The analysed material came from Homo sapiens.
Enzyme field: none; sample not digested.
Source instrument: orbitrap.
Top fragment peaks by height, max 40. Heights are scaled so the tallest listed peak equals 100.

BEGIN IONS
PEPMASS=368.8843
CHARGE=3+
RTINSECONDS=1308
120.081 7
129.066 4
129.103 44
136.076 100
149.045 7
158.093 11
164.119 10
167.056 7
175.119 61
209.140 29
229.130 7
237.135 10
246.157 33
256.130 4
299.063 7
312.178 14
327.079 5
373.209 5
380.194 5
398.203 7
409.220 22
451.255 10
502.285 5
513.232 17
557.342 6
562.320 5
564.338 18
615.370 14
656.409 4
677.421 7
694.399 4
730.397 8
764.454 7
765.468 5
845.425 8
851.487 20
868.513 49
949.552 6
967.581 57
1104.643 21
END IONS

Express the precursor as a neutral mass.
Taking the proton mass 1.00728 off the m/z and then multiplying by 3 gives 1103.631 Da.

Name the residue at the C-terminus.
Arginine, symbol R.

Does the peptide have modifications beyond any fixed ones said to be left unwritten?
Negative.

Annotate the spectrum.
175.119 [y1]; 967.581 [y8]; 868.513 [y7]; 209.140 [a2]; 1104.643 [prec]; 851.487 [y7-NH3]; 564.338 [y4-NH3]; 312.178 [y2]; 158.093 [y1-NH3]; 451.255 [y3-NH3]; 237.135 [b2]; 677.421 [y5-NH3]; 764.454 [y6-NH3]

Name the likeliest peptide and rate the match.
  HVSSLIRHR 99%

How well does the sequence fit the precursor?
The expected m/z is 368.8843, making the error -0.1 ppm.

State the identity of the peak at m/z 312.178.
Peak m/z 312.178 -> y2: the last 2 residues (HR), charge 1+.